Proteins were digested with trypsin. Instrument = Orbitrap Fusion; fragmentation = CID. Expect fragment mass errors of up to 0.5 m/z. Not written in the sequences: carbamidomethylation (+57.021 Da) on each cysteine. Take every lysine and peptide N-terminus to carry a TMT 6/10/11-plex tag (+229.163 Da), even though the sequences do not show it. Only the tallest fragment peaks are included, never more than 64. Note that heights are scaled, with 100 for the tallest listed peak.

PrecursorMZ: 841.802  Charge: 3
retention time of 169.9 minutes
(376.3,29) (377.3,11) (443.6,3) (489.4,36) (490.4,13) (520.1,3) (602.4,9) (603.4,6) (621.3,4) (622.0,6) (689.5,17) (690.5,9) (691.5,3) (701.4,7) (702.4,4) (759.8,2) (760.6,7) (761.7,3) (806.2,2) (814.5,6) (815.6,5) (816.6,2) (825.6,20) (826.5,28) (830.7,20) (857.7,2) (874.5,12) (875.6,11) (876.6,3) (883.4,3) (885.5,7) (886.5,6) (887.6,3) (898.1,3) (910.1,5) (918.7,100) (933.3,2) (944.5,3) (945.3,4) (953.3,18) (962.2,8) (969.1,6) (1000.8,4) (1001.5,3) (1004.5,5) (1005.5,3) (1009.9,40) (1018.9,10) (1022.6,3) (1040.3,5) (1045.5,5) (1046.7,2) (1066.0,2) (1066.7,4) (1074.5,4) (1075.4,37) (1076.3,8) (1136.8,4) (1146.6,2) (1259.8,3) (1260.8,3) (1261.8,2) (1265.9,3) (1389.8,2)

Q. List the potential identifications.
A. LDSGVLACTLENFNASLLK - very high, 99%

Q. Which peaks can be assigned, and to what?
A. [(376.3, "y1"), (489.4, "y2"), (689.5, "y4"), (760.6, "y5"), (874.5, "y6"), (701.4, "b5"), (814.5, "b6"), (885.5, "b7"), (1045.5, "b8"), (1146.6, "b9"), (1259.8, "b10"), (825.6, "b13++"), (621.3, "b10-H2O++"), (602.4, "b4 or y3"), (490.4, "y2 13C"), (690.5, "y4 13C"), (702.4, "b5 13C"), (761.7, "y5 13C"), (1260.8, "b10 13C")]

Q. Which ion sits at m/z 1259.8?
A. Peak m/z 1259.8 -> b10: the first 10 residues (LDSGVLACTL), charge 1+.

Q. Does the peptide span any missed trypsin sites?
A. Zero missed sites.